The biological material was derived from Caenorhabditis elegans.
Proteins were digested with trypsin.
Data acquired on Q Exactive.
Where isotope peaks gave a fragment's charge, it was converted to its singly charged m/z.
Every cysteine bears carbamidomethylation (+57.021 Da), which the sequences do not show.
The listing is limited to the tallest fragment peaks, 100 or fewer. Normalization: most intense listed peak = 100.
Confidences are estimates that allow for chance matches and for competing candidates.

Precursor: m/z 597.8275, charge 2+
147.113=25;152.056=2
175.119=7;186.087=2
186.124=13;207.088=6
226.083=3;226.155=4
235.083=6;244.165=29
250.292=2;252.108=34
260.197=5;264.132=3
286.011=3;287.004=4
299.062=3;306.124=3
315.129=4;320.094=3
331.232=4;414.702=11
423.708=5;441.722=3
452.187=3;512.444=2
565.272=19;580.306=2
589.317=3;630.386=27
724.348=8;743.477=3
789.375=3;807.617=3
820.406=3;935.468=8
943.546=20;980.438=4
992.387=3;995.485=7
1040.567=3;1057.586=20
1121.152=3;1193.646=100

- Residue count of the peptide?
  Length: 11 residues.

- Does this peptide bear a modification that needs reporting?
  No reportable modification.

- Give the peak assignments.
  147.113 → y1 +K
260.197 → y2 +L
331.232 → y3 +A
630.386 → y6 +PTT
743.477 → y7 +L
943.546 → y9 +AE
1057.586 → y10 +N
252.108 → b2 +HN
452.187 → b4 +AE
565.272 → b5 +L
935.468 → b9
1040.567 → y10-NH3
235.083 → b2-NH3
306.124 → b3-NH3
423.708 → b8-H2O++
589.317 → precursor-NH3++
186.087 → internal NA
315.129 → internal NAE

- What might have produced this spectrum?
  {"HNAELPTTALK": "99%"}

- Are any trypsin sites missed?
  None present.

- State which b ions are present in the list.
  b2, b4, b5 and b9.

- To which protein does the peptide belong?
  Mortality factor related protein 1 (mrg-1, A7DTF0), residues 75 to 85.